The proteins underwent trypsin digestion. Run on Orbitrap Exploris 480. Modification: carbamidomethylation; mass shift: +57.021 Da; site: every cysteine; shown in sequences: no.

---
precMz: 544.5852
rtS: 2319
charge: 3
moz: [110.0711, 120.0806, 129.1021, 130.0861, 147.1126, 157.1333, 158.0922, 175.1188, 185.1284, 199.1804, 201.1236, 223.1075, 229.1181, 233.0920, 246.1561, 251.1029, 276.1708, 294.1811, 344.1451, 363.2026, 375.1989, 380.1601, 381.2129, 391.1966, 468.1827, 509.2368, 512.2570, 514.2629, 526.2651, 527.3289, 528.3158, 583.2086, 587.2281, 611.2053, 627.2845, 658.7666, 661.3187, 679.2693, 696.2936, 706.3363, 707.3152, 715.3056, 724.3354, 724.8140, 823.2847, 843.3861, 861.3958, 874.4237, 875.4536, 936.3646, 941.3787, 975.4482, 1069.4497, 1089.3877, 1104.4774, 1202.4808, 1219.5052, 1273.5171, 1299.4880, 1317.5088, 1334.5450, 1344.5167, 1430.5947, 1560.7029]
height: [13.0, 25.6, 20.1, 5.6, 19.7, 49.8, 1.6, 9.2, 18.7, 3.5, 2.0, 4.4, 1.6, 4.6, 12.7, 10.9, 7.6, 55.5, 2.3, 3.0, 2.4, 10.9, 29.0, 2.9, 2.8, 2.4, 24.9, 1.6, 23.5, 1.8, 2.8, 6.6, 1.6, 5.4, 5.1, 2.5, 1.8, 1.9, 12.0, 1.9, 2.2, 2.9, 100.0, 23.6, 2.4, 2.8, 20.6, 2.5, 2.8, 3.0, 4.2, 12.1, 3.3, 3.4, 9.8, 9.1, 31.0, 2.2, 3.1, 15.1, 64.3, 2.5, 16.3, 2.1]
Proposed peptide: ALLDDENHPDHEAR, 99%
Elemental formula: C67H102N22O26
Theoretical neutral mass: 1630.7336 Da
Error: +0.1 ppm
Bonds covered: 12 of 13
Neutral mass: 1630.734 Da
Peak labels:
| m/z | ion |
|---|---|
| 110.07 | imm(H) |
| 157.13 | a2 |
| 158.09 | y1-NH3 |
| 175.12 | y1 |
| 185.13 | b2 |
| 201.12 | int. LD-CO |
| 229.12 | int. LD |
| 246.16 | y2 |
| 344.15 | int. LDD |
| 375.20 | y3 |
| 512.26 | y4 |
| 627.28 | y5 |
| 658.77 | y11-H2O 2+ |
| 707.32 | y6-NH3 |
| 715.31 | y12-H2O 2+ |
| 724.34 | y6 |
| 843.39 | y7-H2O |
| 861.40 | y7 |
| 1104.48 | y9 |
| 1202.48 | y10-NH3 |
| 1219.51 | y10 |
| 1317.51 | y11-NH3 |
| 1334.55 | y11 |
| 1430.59 | y12-NH3 |
| 1560.70 | y13 |